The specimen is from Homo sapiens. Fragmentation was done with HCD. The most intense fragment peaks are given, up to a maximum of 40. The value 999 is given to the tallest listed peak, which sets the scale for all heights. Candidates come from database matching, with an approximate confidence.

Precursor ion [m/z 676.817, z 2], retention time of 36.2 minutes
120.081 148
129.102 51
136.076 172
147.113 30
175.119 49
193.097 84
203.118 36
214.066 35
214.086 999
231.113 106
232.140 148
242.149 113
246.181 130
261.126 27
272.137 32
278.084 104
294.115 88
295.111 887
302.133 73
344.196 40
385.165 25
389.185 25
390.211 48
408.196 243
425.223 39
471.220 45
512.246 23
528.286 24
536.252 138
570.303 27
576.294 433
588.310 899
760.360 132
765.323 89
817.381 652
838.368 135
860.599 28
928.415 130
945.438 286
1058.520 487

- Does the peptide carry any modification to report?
  Yes: oxidation on M2.

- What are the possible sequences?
  FM[+15.9949]IQGGDPTGTGR [99%]

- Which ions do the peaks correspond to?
  y1 (175.119) | y2 (232.140) | y4 (390.211) | y6 (588.310) | y8 (760.360) | y9 (817.381) | y10 (945.438) | y11 (1058.520) | b2 (295.111) | b3 (408.196) | b4 (536.252) | b7 (765.323) | y6-H2O (570.303) | y10-NH3 (928.415) | b2-CH4SO (231.113) | b3-CH4SO (344.196) | int(IQ) (242.149) | int(M[+15.9949]I) (261.126) | int(M[+15.9949]IQ) (389.185) | imm F (120.081)

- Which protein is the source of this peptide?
  Peptidyl-prolyl cis-trans isomerase-like 1 (PPIL1, Q9Y3C6), residues 60 to 72.

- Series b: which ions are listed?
  b2, b3, b4 and b7.

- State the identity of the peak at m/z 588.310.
  m/z 588.310 is labelled y6, which refers to the last 6 residues (PTGTGR), charge 1+.

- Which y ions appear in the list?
  y1, y2, y4, y6, y8, y9, y10 and y11.